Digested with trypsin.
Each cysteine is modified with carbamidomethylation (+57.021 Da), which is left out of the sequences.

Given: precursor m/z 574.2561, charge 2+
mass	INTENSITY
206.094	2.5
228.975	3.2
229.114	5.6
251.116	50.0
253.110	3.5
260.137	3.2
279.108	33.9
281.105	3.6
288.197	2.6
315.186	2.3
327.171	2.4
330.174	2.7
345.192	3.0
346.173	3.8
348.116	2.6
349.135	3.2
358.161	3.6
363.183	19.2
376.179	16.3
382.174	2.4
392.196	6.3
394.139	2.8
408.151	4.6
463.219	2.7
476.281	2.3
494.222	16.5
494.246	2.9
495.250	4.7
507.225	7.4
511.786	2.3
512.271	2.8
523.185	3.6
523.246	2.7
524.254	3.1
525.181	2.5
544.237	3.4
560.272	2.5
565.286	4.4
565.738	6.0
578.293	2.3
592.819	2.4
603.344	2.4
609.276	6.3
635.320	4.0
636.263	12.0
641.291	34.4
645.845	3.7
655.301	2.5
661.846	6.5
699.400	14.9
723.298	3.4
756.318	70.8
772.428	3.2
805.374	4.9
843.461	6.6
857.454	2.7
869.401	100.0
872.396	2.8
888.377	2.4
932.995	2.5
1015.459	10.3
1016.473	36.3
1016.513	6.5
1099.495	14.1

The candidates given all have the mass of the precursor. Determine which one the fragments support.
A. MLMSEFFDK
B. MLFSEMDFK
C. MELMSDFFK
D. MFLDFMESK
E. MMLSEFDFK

MFLDFMESK, candidate D. b and y ions with a match: 2 for A, 3 for B, 1 for C, 8 for D and 2 for E.

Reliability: 99%
Fragment matches: 251.116 = a2, 363.183 = y3, 392.196 = b3, 394.139 = internal DFM, 494.222 = y4, 507.225 = b4, 523.185 = internal DFME, 565.738 = p-NH3²⁺, 641.291 = y5, 756.318 = y6, 869.401 = y7, 1016.473 = y8